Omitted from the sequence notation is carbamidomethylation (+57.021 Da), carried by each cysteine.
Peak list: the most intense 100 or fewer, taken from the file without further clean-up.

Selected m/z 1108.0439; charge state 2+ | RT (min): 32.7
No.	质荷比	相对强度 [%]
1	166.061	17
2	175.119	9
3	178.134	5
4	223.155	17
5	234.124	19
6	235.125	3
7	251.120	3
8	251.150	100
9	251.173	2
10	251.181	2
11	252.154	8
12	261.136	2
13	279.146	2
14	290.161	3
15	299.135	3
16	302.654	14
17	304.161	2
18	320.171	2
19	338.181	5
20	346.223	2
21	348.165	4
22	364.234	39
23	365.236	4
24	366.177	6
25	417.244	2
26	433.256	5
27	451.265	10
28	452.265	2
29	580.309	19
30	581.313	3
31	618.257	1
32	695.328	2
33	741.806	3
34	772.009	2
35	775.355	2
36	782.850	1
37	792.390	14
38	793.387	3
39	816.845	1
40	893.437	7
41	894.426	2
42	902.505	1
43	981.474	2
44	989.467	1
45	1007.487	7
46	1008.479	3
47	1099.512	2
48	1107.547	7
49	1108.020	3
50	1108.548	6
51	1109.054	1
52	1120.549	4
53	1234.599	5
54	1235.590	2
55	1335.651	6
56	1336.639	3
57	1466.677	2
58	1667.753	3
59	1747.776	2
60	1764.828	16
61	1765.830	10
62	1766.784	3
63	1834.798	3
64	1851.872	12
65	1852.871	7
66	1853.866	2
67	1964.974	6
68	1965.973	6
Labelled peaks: 175.119 -> y(1)+ +R, 304.161 -> y(2)+ +E, 417.244 -> y(3)+ +I, 580.309 -> y(4)+ +Y, 695.328 -> y(5)+ +D, 792.390 -> y(6)+ +P, 893.437 -> y(7)+ +T, 1007.487 -> y(8)+ +N, 1120.549 -> y(9)+ +L, 1234.599 -> y(10)+ +N, 1335.651 -> y(11)+ +T, 1466.677 -> y(12)+ +M, 1667.753 -> y(14)+ +SN, 1764.828 -> y(15)+ +P, 1851.872 -> y(16)+ +S, 1964.974 -> y(17)+ +I, 251.150 -> b(2)+ +LH, 364.234 -> b(3)+ +I, 451.265 -> b(4)+ +S, 981.474 -> b(9)+, 775.355 -> y(6)-NH3+, 989.467 -> y(8)-H2O+, 1747.776 -> y(15)-NH3+, 1834.798 -> y(16)-NH3+, 346.223 -> b(3)-H2O+, 433.256 -> b(4)-H2O+, 223.155 -> a(2)+, 1099.512 -> prec-NH3++, 299.135 -> internal PSN, 320.171 -> internal HIS-H2O, 338.181 -> internal HIS, 252.154 -> b(2)+ isotope, 365.236 -> b(3)+ isotope, 452.265 -> b(4)+ isotope, 581.313 -> y(4)+ isotope, 793.387 -> y(6)+ isotope, 1765.830 -> y(15)+ isotope, 1852.871 -> y(16)+ isotope, 1853.866 -> y(16)+ 2nd isotope, 1965.973 -> y(17)+ isotope
Suggested sequence: LHISPSNMTNLNTPDYIER, 0.99
Modifications: none; Molecular formula: C95H151N27O32S; Mass error: -0.3 ppm; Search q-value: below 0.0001; Neutral mass: 2214.073 Da; Residues whose order the peaks leave open: L1-H2, S6-N7

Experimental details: Organism: Echinococcus multilocularis. The sample: material: metacestode vesicle tissue; method: nanoLC C18, Q Exactive, data-dependent label-free. Enzymatic digestion was performed using trypsin. Tandem mass spectra were obtained by HCD.